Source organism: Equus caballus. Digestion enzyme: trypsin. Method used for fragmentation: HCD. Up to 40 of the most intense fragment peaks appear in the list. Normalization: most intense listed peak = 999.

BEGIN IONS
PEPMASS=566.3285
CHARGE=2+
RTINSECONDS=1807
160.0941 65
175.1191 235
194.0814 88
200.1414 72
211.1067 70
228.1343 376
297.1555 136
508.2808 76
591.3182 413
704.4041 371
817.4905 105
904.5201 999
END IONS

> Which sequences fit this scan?
VQSILSSGGKR
ID confidence: 99%

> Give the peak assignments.
175.1191 y1 | 591.3182 y6 | 704.4041 y7 | 817.4905 y8 | 904.5201 y9 | 228.1343 b2 | 508.2808 y10-17^2+ | 211.1067 b2-17 | 297.1555 b3-18 | 200.1414 a2

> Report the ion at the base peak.
You are looking at y9 at m/z 904.5201, which corresponds to the last 9 residues (SILSSGGKR), charge 1+.

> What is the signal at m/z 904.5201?
That's y9 at m/z 904.5201, in other words the last 9 residues (SILSSGGKR), charge 1+.

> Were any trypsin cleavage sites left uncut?
Missed after K10; count 1.

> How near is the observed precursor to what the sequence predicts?
Using the theoretical m/z of 566.3277, one obtains an error of +1.5 ppm.